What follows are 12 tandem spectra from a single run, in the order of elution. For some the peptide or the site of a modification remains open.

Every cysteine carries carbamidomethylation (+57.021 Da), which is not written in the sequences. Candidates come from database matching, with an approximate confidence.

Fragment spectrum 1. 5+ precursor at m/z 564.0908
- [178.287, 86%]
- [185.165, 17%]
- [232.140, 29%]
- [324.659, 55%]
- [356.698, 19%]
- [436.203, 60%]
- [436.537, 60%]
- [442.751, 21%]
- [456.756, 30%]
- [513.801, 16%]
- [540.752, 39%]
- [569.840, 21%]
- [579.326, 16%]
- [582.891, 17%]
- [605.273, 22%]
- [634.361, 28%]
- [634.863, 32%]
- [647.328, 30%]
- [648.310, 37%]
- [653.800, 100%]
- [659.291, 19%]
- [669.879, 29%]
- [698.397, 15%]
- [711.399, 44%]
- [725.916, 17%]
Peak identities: 232.14: y2 +GR, 648.31: y6, 324.66: y6 2+, 540.75: y10 2+, 605.27: y11 2+ +E, 653.80: y12 2+ +P, 436.20: y12 3+, 579.33: b6, 456.76: b9 2+ +PVH, 569.84: b11 2+ +LI, 634.36: b12 2+ +E, 669.88: b13 2+ +A, 711.40: b14-H2O 2+, 659.29: PESHAH internal, 436.54: y12 3+ M+1, 634.86: b12 2+ M+1
Match: LSHGALPVHLIEATAPESHAHPGFDGR [90%]
Mods: none | Precursor error: +0.8 ppm | Share of listed intensity explained: 72% | Protein: 2-octaprenyl-6-methoxyphenol hydroxylase (ubiH, P25534) | Protein positions: 22-48 | Taxon: Escherichia coli | Observed mass: 2815.418 Da

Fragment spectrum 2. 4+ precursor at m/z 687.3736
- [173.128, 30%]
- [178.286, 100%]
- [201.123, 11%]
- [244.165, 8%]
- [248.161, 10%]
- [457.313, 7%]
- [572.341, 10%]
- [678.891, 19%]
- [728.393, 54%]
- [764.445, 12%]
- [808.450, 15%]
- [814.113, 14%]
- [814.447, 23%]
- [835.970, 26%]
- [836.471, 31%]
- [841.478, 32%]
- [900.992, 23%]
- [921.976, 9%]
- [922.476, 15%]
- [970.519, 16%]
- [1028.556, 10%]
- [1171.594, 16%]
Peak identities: 201.12: b2 +SL, 728.39: b6, 841.48: b7 +I, 970.52: b8 +E, 1171.59: b11 +GSG, 921.98: b17 2+, 173.13: a2, 922.48: b17 2+ M+1
Match: SLLREEIEGSGILSKDDIIDVM[Oxidation]K[Acetyl]K [60%]; SLLREEIEGSGILSK[Acetyl]DDIIDVM[Oxidation]KK [10%]
The doubt is over which residue is modified.
Observed mass: 2745.465 Da

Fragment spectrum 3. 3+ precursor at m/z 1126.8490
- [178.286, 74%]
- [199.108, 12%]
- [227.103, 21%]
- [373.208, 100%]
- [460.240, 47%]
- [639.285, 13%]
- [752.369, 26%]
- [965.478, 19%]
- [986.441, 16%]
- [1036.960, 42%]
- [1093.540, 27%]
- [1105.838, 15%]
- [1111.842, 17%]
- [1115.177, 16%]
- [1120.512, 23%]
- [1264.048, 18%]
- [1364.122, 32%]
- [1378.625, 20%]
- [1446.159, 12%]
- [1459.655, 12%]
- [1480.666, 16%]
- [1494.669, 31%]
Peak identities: no ion series assigned
Match: none found
Observed mass: 3377.525 Da

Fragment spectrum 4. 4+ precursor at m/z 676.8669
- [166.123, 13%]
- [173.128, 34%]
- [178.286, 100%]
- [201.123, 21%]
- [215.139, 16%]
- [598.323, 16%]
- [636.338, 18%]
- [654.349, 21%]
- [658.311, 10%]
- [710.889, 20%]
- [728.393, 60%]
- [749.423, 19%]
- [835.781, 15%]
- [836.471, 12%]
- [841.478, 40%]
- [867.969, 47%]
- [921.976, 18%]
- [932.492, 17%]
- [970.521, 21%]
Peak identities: 636.34: y5, 749.42: y6 +I, 654.35: y11 2+, 710.89: y12 2+ +L, 867.97: y16 2+, 932.49: y17 2+ +E, 201.12: b2 +SL, 728.39: b6, 841.48: b7 +I, 970.52: b8 +E, 921.98: b17 2+, 173.13: a2
Match: SLLREEIEGSGILSKDDIIDVM[Oxidation]KK [90%]
Mods: oxidation on M22 | Precursor error: +0.8 ppm | Share of listed intensity explained: 65% | Protein: DNA-directed RNA polymerase subunit beta (rpoB, P0A8V4) | Protein positions: 408-431 | Taxon: Escherichia coli | Observed mass: 2703.438 Da

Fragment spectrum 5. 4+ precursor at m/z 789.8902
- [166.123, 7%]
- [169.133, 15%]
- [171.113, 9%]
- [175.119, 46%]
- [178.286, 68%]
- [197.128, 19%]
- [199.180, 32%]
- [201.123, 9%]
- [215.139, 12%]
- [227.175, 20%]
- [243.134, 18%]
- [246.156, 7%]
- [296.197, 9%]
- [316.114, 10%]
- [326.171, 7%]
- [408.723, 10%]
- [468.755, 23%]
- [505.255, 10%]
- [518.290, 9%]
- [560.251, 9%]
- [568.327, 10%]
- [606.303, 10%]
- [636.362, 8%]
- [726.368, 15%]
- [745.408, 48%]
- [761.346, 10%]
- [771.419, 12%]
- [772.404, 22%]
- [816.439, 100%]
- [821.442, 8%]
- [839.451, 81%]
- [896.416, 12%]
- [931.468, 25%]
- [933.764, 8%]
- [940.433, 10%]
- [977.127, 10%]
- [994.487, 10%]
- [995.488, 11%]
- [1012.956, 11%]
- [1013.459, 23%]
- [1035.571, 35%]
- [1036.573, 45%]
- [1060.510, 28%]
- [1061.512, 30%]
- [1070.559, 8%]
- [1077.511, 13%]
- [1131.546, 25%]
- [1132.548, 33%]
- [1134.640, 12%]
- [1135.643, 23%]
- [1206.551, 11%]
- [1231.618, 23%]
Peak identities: no ion series assigned
Match: unknown
Observed mass: 3155.532 Da

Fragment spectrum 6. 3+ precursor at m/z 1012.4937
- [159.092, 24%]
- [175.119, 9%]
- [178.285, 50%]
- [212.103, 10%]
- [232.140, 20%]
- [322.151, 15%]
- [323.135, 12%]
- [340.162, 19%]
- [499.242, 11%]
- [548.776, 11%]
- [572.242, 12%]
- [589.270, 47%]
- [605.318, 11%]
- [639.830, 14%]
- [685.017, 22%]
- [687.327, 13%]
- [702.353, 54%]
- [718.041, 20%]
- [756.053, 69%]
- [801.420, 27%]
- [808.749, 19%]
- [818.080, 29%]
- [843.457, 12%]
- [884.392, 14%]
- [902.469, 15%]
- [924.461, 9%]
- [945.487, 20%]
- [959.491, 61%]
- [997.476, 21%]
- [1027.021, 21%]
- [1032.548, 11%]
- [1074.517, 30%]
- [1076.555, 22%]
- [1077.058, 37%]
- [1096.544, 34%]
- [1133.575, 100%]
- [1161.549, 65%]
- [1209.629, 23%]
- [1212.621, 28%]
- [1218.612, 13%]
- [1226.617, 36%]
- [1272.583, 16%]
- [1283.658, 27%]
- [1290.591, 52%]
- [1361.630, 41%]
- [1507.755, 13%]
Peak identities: no ion series assigned
Match: unassigned
Observed mass: 3034.459 Da

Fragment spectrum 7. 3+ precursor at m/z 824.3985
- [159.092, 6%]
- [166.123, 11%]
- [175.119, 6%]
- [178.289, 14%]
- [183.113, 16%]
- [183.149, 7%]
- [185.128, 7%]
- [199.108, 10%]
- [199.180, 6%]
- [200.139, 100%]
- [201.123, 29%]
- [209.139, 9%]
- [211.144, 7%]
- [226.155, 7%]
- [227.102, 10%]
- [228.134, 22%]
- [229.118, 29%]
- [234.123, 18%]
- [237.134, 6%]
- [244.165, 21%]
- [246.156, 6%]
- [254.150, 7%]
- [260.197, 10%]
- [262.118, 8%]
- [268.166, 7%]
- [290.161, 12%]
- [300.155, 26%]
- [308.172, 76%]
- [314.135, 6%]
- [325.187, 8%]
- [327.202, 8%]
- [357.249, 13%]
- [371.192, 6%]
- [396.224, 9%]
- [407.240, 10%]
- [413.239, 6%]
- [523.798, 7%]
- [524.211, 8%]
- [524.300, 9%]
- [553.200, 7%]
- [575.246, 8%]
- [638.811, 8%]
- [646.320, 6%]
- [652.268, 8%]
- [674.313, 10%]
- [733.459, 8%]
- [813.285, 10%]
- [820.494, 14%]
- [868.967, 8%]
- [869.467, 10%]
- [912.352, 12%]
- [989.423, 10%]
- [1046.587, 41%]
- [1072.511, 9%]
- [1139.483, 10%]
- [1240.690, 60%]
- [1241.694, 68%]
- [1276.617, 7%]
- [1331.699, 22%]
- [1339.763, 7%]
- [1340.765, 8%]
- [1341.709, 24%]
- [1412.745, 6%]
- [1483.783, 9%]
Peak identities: no ion series assigned
Match: none found
Observed mass: 2470.174 Da

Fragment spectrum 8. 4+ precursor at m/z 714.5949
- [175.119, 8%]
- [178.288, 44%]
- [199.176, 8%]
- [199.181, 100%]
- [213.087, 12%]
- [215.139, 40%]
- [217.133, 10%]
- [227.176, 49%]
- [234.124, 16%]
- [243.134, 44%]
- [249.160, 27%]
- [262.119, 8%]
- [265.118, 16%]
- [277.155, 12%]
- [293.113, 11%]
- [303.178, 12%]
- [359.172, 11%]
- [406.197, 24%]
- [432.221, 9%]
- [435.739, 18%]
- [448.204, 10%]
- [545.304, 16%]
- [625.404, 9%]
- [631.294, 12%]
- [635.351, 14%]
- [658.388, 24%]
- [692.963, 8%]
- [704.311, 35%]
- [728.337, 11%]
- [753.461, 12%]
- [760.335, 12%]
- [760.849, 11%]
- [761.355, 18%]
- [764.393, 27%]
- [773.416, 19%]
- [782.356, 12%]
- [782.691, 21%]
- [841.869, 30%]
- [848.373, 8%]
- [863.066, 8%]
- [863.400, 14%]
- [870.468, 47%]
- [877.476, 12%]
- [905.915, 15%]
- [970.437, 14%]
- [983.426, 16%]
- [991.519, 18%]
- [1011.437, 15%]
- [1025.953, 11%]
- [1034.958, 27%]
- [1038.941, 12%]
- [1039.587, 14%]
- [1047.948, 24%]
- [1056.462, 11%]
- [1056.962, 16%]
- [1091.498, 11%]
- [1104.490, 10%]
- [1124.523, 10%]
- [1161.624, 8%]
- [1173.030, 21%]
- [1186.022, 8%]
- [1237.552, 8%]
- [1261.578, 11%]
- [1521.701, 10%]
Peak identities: 448.20: y4, 848.37: y7 +ERD, 1011.44: y8 +Y, 1124.52: y9 +L, 1261.58: y10 +H, 631.29: y10 2+, 760.34: y12 2+ +EE, 841.87: y13 2+ +Y, 905.92: y14 2+ +K, 970.44: y15 2+ +E, 1034.96: y16 2+ +E, 1091.50: y17 2+ +L, 1173.03: y18 2+ +Y, 782.36: y18 3+, 1237.55: y19 2+ +E, 863.07: y20 3+ +L, 1025.95: y16-H2O 2+, 406.20: LEY internal, 782.69: y18 3+ M+1, 863.40: y20 3+ M+1
Match: [Acetyl]-LLLEYLEEKYEEHLYERDEGDK [98%]
Mods: acetylation on the N-terminus | Precursor error: -1.5 ppm | Share of listed intensity explained: 25% | Protein: Glutathione S-transferase class-mu 26 kDa isozyme (P08515) | Protein positions: 19-40 | Taxon: Schistosoma japonicum | Observed mass: 2854.350 Da

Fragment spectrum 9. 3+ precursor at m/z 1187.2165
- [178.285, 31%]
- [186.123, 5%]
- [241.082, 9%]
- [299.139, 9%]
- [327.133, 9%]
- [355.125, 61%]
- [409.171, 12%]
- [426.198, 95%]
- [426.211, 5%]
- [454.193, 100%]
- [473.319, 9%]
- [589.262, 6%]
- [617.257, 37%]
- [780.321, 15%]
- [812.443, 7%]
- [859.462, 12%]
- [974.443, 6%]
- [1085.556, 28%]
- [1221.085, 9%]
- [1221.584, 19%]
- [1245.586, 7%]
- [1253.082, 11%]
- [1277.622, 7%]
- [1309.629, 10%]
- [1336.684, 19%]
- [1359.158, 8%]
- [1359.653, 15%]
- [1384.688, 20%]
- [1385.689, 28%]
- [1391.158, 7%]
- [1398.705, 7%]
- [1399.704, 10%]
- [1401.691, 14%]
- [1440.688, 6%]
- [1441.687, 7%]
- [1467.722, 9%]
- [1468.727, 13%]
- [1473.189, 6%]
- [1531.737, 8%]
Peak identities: 473.32: y4, 859.46: y8, 1085.56: y10 +PE, 1384.69: y13 +PAM, 1531.74: y14 +M[Oxidation], 241.08: b2 +[Gln->pyro-Glu]-QE, 355.13: b3 +N, 454.19: b4 +V, 617.26: b5 +Y, 780.32: b6 +Y, 1467.72: y14-CH4SO, 327.13: a3, 426.20: a4, 589.26: a5, 1385.69: y13 M+1, 1468.73: y14-CH4SO M+1
Match: [Gln->pyro-Glu]-QENVYYYITTLNENYHM[Oxidation]PAMPEGAEEGIRK [90%]
Mods: cyclisation to pyroglutamate on the N-terminus and oxidation on M17 | Precursor error: +5.8 ppm | Share of listed intensity explained: 66% | Protein: Pyruvate dehydrogenase E1 component (aceE, P0AFG9) | Protein positions: 683-712 | Taxon: Escherichia coli | Observed mass: 3558.628 Da

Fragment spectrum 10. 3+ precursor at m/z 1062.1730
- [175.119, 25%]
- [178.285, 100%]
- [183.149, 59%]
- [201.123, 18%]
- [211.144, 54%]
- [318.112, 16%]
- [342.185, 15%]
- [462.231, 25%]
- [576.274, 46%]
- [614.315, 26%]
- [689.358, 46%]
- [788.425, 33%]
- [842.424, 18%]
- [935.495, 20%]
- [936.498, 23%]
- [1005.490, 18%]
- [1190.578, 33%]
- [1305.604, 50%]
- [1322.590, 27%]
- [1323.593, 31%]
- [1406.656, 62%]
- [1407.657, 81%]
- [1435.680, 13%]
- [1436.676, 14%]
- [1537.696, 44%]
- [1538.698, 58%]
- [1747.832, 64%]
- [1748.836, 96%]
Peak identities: no ion series assigned
Match: no confident match
Observed mass: 3183.497 Da

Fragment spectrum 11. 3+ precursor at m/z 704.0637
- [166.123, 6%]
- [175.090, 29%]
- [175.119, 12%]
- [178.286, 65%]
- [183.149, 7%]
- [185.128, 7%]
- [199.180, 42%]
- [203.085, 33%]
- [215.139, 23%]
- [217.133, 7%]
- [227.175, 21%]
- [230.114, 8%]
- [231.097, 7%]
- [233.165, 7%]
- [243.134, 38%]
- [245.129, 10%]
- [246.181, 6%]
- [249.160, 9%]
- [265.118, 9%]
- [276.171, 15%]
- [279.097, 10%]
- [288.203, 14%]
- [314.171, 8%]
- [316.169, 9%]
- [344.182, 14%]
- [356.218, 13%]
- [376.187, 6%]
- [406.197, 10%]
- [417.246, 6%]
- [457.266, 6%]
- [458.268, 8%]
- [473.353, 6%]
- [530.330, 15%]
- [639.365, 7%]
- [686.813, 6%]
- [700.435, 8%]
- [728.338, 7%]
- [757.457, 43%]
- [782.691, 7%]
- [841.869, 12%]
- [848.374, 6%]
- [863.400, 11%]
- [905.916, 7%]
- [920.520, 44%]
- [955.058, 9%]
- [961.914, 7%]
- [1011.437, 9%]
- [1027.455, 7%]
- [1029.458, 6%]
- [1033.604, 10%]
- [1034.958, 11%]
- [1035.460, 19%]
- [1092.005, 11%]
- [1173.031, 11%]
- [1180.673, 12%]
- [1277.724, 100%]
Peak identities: 175.12: y1 +R, 288.20: y2 +L, 417.25: y3 +E, 530.33: y4 +L, 700.44: y5 +K[Acetyl], 757.46: y6 +G, 920.52: y7 +Y, 1033.60: y8 +I, 1180.67: y9 +F, 1277.72: y10 +P, 639.37: y10 2+, 203.09: b2 +MA, 316.17: b3 +L, 175.09: a2, 314.17: ALE internal, 356.22: LEL internal
Match: MALELFKPFIYGK[Acetyl]LELR [99%]
Mods: acetylation on K13 | Precursor error: -0.2 ppm | Share of listed intensity explained: 42% | Protein: DNA-directed RNA polymerase subunit beta' (rpoC, P0A8T8) | Protein positions: 372-388 | Taxon: Escherichia coli | Observed mass: 2109.169 Da

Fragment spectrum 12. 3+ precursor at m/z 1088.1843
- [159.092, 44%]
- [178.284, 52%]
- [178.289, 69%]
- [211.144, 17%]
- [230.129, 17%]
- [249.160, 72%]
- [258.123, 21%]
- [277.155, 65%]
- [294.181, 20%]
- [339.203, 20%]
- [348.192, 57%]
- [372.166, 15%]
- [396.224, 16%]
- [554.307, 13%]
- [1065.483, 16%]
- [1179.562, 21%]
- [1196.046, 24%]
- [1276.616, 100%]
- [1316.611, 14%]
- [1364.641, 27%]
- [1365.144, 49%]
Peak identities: no ion series assigned
Match: none found
Observed mass: 3261.531 Da

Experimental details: The sample material stems from Escherichia coli. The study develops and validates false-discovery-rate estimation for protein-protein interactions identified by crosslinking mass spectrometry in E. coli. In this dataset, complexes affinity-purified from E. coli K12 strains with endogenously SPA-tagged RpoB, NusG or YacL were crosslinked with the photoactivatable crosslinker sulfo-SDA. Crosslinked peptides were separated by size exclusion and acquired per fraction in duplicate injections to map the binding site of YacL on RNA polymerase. Anti-FLAG pulldown with TEV elution; sulfo-SDA crosslinking (50-1000 µM) with UV stimulation at 365 nm; LysC/trypsin digestion; Superdex peptide SEC fractionation; nanoLC on 50 cm EASY-Spray C18; Orbitrap Fusion Lumos DDA with HCD; xiSEARCH. Conditions of this sample: run type: fraction series; strain: K12; material: affinity pull-down eluate from cell lysate; genotype: SPA-tagged yacL; treatment: anti-FLAG pull-down, bait YacL; extract: sulfo-SDA crosslinked tryptic peptides, peptide size exclusion fraction; fraction: SEC fraction 07. The proteins underwent trypsin digestion. Spectra were acquired on Orbitrap Fusion Lumos.